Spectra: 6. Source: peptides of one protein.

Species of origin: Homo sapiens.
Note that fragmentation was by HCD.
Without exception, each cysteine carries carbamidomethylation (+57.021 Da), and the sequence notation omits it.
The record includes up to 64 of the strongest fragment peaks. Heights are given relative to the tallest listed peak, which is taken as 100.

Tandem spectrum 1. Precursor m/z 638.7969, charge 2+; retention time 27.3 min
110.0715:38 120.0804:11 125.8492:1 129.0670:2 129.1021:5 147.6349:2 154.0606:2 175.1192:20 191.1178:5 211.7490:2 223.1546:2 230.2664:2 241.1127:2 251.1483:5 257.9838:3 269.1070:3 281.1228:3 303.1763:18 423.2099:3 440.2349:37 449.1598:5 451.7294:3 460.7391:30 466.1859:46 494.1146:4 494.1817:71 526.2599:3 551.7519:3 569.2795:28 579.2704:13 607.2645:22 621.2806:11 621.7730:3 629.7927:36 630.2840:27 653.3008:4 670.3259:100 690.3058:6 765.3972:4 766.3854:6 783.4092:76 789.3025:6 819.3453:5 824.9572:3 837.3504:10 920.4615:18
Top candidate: (pyro)-QNMHLTEHQR
Certainty: very strong
Competing matches: nothing close
Fragment assignments: 175.1192 y1, 303.1763 y2, 440.2349 y3, 569.2795 y4, 670.3259 y5, 783.4092 y6, 920.4615 y7, 460.7391 y7++, 526.2599 y8++, 494.1817 b4, 607.2645 b5, 837.3504 b7, 423.2099 y3-NH3, 653.3008 y5-NH3, 765.3972 y6-H2O, 766.3854 y6-NH3, 451.7294 y7-H2O++, 690.3058 b6-H2O, 819.3453 b7-H2O, 466.1859 a4, 579.2704 a5, 629.7927 precursor-H2O++, 630.2840 precursor-NH3++, 223.1546 internal HL-CO, 241.1127 internal MH-CO, 251.1483 internal HL, 269.1070 internal MH, 110.0715 immonium H

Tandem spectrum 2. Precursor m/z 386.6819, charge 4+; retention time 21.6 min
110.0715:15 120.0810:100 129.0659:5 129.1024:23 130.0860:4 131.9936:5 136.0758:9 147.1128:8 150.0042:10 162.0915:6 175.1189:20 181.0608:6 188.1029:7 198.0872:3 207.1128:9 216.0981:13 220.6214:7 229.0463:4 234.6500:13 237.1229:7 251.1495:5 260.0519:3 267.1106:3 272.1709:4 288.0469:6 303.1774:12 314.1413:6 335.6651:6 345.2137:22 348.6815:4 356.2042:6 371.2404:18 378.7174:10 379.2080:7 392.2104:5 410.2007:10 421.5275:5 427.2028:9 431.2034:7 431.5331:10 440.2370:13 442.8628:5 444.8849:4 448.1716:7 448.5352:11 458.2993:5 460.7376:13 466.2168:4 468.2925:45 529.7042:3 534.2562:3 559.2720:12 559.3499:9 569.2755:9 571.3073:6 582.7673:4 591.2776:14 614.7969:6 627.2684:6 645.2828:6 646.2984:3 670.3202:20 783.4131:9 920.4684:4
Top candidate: FSQNM(ox)HLTEHQR
Certainty: very strong
Competing matches: nothing close
Fragment assignments: 175.1189 y1, 303.1774 y2, 440.2370 y3, 220.6214 y3++, 569.2755 y4, 670.3202 y5, 335.6651 y5++, 783.4131 y6, 392.2104 y6++, 920.4684 y7, 460.7376 y7++, 534.2562 y8++, 591.2776 y9++, 466.2168 y11+++, 582.7673 y9-NH3++, 646.2984 y10-H2O++, 207.1128 a2, 188.1029 internal SQ-CO, 198.0872 internal SQ-H2O, 216.0981 internal SQ, 251.1495 internal HL, 267.1106 internal EH, 110.0715 immonium H, 120.0810 immonium F

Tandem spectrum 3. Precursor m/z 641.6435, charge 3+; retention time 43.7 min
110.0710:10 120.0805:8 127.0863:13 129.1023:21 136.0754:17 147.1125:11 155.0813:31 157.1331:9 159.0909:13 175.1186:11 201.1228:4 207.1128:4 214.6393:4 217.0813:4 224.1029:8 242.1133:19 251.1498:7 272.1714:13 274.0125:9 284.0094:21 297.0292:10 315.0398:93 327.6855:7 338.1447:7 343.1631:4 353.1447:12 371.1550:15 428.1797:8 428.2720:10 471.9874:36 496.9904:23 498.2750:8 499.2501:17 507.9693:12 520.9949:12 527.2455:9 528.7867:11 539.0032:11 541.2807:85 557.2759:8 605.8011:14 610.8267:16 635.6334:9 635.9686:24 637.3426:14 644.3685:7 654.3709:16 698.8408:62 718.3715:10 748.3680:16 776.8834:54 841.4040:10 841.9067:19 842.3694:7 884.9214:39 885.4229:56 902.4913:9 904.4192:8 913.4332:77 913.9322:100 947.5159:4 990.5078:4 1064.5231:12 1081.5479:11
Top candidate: PGSEGVWEPGSWPERPR
Certainty: very strong
Competing matches: nothing close
Fragment assignments: 175.1186 y1, 272.1714 y2, 428.2720 y3, 214.6393 y3++, 654.3709 y5, 327.6855 y5++, 1081.5479 y9, 541.2807 y9++, 605.8011 y10++, 698.8408 y11++, 748.3680 y12++, 776.8834 y13++, 841.4040 y14++, 884.9214 y15++, 913.4332 y16++, 155.0813 b2, 242.1133 b3, 371.1550 b4, 428.1797 b5, 527.2455 b6, 842.3694 b8, 637.3426 y5-NH3, 1064.5231 y9-NH3, 904.4192 y16-H2O++, 224.1029 b3-H2O, 353.1447 b4-H2O, 127.0863 a2, 343.1631 a4, 499.2501 a6, 635.6334 precursor-H2O+++, 635.9686 precursor-NH3+++, 217.0813 internal SE, 159.0909 immonium W, 841.9067 y14++ 13C, 885.4229 y15++ 13C, 913.9322 y16++ 13C

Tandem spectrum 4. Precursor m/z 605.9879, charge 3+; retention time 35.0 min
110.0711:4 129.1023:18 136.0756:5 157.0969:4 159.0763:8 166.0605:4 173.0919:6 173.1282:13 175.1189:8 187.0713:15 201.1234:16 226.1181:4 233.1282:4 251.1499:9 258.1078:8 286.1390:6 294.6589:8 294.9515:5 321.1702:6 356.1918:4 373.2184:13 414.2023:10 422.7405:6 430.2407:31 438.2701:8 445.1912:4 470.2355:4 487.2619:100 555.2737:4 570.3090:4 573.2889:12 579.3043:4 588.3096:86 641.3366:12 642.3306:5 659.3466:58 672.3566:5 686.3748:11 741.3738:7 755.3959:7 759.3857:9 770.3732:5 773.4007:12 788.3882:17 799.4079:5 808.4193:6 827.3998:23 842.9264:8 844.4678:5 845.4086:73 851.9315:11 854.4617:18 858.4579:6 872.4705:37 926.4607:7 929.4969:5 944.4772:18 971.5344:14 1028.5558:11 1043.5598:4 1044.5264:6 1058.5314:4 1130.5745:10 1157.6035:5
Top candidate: ISEDKLSVVGEATGGPTR
Certainty: very strong
Competing matches: nothing close
Fragment assignments: 175.1189 y1, 373.2184 y3, 430.2407 y4, 487.2619 y5, 588.3096 y6, 294.6589 y6++, 659.3466 y7, 788.3882 y8, 845.4086 y9, 944.4772 y10, 1130.5745 y12, 808.4193 y16++, 851.9315 y17++, 201.1234 b2, 445.1912 b4, 573.2889 b5, 686.3748 b6, 773.4007 b7, 872.4705 b8, 971.5344 b9, 1028.5558 b10, 1157.6035 b11, 579.3043 b11++, 356.1918 y3-NH3, 470.2355 y5-NH3, 641.3366 y7-H2O, 321.1702 y7-H2O++, 770.3732 y8-H2O, 827.3998 y9-H2O, 414.2023 y9-H2O++, 926.4607 y10-H2O, 799.4079 y16-H2O++, 842.9264 y17-H2O++, 555.2737 b5-H2O, 755.3959 b7-H2O, 854.4617 b8-H2O, 173.1282 a2, 129.1023 internal VG-CO, 157.0969 internal VG, 159.0763 internal TG, 173.0919 internal AT, 187.0713 internal GE, 258.1078 internal GEA, 286.1390 internal VGE

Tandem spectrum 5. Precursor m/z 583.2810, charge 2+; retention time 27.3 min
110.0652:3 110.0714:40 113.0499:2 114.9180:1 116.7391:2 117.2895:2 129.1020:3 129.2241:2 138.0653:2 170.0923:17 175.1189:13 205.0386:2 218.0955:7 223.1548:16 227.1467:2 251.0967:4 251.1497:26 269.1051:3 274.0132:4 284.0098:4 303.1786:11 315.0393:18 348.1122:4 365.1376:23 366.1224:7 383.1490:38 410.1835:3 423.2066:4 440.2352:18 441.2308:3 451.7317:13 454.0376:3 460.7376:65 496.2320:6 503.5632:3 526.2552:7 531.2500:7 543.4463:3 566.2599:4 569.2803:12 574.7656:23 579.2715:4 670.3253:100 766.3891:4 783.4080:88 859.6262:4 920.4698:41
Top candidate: NMHLTEHQR
Certainty: very strong
Competing matches: nothing close
Fragment assignments: 175.1189 y1, 303.1786 y2, 440.2352 y3, 569.2803 y4, 670.3253 y5, 783.4080 y6, 920.4698 y7, 460.7376 y7++, 526.2552 y8++, 383.1490 b3, 496.2320 b4, 423.2066 y3-NH3, 766.3891 y6-NH3, 451.7317 y7-H2O++, 365.1376 b3-H2O, 366.1224 b3-NH3, 579.2715 b5-H2O, 218.0955 a2, 574.7656 precursor-NH3++, 223.1548 internal HL-CO, 251.1497 internal HL, 269.1051 internal MH, 110.0714 immonium H

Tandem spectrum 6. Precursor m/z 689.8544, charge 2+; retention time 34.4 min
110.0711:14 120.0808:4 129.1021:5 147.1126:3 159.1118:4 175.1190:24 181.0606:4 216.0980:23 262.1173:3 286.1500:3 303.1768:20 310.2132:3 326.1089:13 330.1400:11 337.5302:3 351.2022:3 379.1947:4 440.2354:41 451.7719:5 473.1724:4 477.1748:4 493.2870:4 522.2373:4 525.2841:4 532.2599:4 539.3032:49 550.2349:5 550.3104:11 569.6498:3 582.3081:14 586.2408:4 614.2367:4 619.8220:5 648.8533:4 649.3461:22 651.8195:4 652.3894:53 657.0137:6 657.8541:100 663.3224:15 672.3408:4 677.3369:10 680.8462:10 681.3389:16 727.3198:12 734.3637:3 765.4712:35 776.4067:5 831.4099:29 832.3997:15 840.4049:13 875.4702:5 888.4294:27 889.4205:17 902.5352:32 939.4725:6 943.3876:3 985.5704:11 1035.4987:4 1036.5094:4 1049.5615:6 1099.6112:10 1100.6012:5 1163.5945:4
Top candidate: SQNM(ox)HLIVHQR
Certainty: very strong
Competing matches: nothing close
Fragment assignments: 175.1190 y1, 303.1768 y2, 440.2354 y3, 539.3032 y4, 652.3894 y5, 765.4712 y6, 902.5352 y7, 451.7719 y7++, 1049.5615 y8, 525.2841 y8++, 1163.5945 y9, 582.3081 y9++, 216.0980 b2, 330.1400 b3, 477.1748 b4, 614.2367 b5, 727.3198 b6, 840.4049 b7, 939.4725 b8, 286.1500 y2-NH3, 985.5704 y8-CH4SO, 493.2870 y8-CH4SO++, 1099.6112 y9-CH4SO, 550.3104 y9-CH4SO++, 550.2349 b5-CH4SO, 663.3224 b6-CH4SO, 776.4067 b7-CH4SO, 875.4702 b8-CH4SO, 586.2408 a5, 657.8541 precursor-CH4SO++, 680.8462 precursor-H2O++, 681.3389 precursor-NH3++, 110.0711 immonium H

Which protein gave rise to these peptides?
Endothelial zinc finger protein induced by tumor necrosis factor alpha (ZNF71, Q9NQZ8).

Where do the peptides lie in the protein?
ISEDKLSVVGEATGGPTR (10-27), PGSEGVWEPGSWPERPR (33-49), SQNMHLIVHQR (252-262), FSQNMHLTEHQR (279-290), QNMHLTEHQR (281-290), NMHLTEHQR (282-290).

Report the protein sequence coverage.
Residue count: 58 covered of 489 total (12%).